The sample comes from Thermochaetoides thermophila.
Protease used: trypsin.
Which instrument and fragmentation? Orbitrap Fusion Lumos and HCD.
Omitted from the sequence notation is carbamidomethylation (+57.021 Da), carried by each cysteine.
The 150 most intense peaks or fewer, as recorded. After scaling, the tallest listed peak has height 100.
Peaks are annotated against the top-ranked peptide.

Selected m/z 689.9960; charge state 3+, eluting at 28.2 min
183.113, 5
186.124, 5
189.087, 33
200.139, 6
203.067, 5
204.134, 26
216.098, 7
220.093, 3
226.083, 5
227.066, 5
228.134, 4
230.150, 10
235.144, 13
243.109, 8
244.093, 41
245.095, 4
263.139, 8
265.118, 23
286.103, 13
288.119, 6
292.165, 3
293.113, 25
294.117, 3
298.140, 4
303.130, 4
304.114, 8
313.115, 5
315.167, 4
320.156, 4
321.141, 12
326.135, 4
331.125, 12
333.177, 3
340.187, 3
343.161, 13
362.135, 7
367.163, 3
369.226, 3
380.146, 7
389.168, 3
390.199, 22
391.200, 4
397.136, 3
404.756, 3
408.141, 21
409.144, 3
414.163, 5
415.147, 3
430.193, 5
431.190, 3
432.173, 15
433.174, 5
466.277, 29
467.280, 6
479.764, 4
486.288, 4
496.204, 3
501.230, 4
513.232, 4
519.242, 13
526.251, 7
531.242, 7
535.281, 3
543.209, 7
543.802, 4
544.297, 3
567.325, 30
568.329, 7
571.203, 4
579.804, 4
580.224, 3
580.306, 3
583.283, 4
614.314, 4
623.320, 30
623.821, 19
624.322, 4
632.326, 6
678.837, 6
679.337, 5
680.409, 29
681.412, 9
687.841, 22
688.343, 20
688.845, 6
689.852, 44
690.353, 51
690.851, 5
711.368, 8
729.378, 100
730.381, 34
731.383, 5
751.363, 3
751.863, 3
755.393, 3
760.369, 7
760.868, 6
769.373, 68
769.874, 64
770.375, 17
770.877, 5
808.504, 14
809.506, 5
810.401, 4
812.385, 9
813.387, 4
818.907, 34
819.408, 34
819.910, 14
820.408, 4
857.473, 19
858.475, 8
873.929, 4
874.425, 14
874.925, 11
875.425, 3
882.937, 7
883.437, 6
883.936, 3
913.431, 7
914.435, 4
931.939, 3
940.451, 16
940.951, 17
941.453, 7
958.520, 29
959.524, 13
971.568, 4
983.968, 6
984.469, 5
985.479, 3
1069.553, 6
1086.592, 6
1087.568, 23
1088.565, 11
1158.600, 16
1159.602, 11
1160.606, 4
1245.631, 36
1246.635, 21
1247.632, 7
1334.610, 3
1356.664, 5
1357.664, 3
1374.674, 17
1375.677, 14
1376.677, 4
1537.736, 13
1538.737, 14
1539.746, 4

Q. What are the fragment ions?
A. y2 204.134, y3 333.177, y4 390.199, y5 519.242, y6 632.326, y7 729.378, y8 857.473, y9 958.520, y9(2+) 479.764, y10 1087.568, y11 1158.600, y11(2+) 579.804, y12 1245.631, y12(2+) 623.320, y13 1374.674, y13(2+) 687.841, y14 1537.736, y14(2+) 769.373, y15(2+) 818.907, y16(2+) 882.937, y17(2+) 940.451, y18(2+) 983.968, b2 189.087, b3 304.114, b4 432.173, b5 531.242, y2-18 186.124, y3-18 315.167, y5-18 501.230, y6-18 614.314, y7-18 711.368, y10-18 1069.553, y10-18(2+) 535.281, y13-18 1356.664, y13-18(2+) 678.837, y14-18(2+) 760.369, y15-17(2+) 810.401, y16-18(2+) 873.929, y16-17(2+) 874.425, b3-18 286.103, b4-18 414.163, b4-17 415.147, b5-18 513.232, internal QV-28 200.139, internal SN[Deamidated] 203.067, internal N[Deamidated]Q-28 216.098, internal QV 228.134, internal TK 230.150, internal VY-28 235.144, internal N[Deamidated]Q 244.093, internal VY 263.139, internal YE-28 265.118, internal ESA 288.119, internal YE 293.113, internal SN[Deamidated]Q-18 313.115, internal SN[Deamidated]Q 331.125, internal PLE 340.187, internal N[Deamidated]QV 343.161, internal YES-18 362.135, internal YES 380.146, internal SAET 389.168, internal QVY 391.200, internal SN[Deamidated]QV 430.193, internal PLEGE 526.251, internal N[Deamidated]Q M+1 245.095, internal YE M+1 294.117, b4 M+1 433.174, y11(2+) M+1 580.306, y12(2+) M+1 623.821, y12(2+) M+2 624.322, y13-18(2+) M+1 679.337, y13(2+) M+1 688.343, y13(2+) M+2 688.845, y7 M+1 730.381, y7 M+2 731.383, y14-18(2+) M+1 760.868, y14(2+) M+1 769.874, y14(2+) M+2 770.375, y14(2+) M+3 770.877, y15(2+) M+1 819.408, y15(2+) M+2 819.910, y15(2+) M+3 820.408, y8 M+1 858.475, y16-17(2+) M+1 874.925, y16-17(2+) M+2 875.425, y16(2+) M+1 883.437, y16(2+) M+2 883.936, y17(2+) M+1 940.951, y17(2+) M+2 941.453, y9 M+1 959.524, y18(2+) M+1 984.469, y10 M+1 1088.565, y11 M+1 1159.602, y11 M+2 1160.606, y12 M+1 1246.635, y12 M+2 1247.632, y13-18 M+1 1357.664, y13 M+1 1375.677, y13 M+2 1376.677, y14 M+1 1538.737, y14 M+2 1539.746

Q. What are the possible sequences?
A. TSN[Deamidated]QVYESAETKPLEGEGK (confidence 0.99)

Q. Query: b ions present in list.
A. b2, b3, b4 and b5.

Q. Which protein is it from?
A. ATP synthase subunit gamma (CTHT_0057740, G0SCM3, Chaetomium thermophilum), residues 74 to 92.

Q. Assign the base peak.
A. Peak at m/z 729.378, assigned y7: the last 7 residues (PLEGEGK), charge 1+.

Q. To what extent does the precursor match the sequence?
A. A theoretical m/z of 689.9954 puts the error at +0.9 ppm.